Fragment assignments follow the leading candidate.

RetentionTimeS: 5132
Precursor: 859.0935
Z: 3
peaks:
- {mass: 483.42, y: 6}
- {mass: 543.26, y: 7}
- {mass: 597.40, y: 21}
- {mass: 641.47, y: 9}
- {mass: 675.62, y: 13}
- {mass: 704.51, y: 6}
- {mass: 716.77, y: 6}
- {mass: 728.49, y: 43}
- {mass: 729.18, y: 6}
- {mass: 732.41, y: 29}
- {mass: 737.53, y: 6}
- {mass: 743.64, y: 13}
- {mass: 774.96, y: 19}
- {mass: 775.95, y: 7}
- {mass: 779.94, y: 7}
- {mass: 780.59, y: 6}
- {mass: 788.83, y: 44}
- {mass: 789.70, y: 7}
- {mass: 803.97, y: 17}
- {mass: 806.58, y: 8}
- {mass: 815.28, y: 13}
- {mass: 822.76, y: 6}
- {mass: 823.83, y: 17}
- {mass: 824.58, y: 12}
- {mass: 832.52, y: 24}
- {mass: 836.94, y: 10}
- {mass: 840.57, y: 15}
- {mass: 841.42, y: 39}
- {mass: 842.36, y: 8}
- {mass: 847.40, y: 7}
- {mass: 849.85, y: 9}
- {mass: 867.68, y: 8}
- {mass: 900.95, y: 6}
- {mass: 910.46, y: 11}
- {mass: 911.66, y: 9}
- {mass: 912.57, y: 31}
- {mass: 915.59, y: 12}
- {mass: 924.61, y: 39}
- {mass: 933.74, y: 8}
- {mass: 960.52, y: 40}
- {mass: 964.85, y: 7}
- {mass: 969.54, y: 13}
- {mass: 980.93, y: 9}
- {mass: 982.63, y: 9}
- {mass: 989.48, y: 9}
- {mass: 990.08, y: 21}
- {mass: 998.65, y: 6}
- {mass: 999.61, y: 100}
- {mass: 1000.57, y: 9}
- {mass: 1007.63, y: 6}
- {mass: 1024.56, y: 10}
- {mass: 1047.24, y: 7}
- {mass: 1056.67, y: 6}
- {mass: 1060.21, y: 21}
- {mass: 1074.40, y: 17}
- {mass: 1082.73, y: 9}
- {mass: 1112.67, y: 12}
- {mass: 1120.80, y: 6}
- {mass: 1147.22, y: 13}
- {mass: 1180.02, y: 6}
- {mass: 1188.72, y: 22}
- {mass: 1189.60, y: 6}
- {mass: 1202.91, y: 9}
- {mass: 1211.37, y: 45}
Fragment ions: y4 at 483.42 | y5 at 597.40 | b12^2+ at 675.62 | y6 at 728.49 | b13^2+ at 732.41 | b14-H2O^2+ at 779.94 | b14^2+ at 788.83 | y14^2+ at 803.97 | b15^2+ at 832.52 | b8 at 840.57 | y7 at 841.42 | y7 isotope at 842.36 | y8 at 912.57 | b17-H2O^2+ at 915.59 | b17^2+ at 924.61 | y17^2+ at 960.52 | b9 at 969.54 | b18^2+ at 990.08 | y9 at 999.61 | y9 isotope at 1000.57 | y18^2+ at 1024.56 | b19^2+ at 1047.24 | y19^2+ at 1060.21 | b20^2+ at 1082.73 | y10 at 1112.67 | b21^2+ at 1147.22 | y21^2+ at 1188.72 | b22^2+ at 1211.37
Likeliest peptide: AQEQAQAIEK(+8)DENISALMNAEQK(+8), near certain
Mods: a heavy SILAC label on K10 and a heavy SILAC label on K23 | Chemical formula: C93[13C]12H175N27[15N]4O41S | Error: +0.8 ppm | Intensity explained: 68% | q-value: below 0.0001 | Source protein: UPF0342 protein NWMN_1737 (NWMN_1737, A6QI27) | Location: 70-92 | Observed mass: 2574.259 Da

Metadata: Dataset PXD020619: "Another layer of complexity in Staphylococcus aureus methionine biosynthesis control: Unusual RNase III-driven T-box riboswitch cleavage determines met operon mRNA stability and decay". Source species: Staphylococcus aureus subsp. aureus str. Newman. Proteins were digested with trypsin. The fragments were produced by CID. The fragment scans are low resolution (about ±0.5 m/z).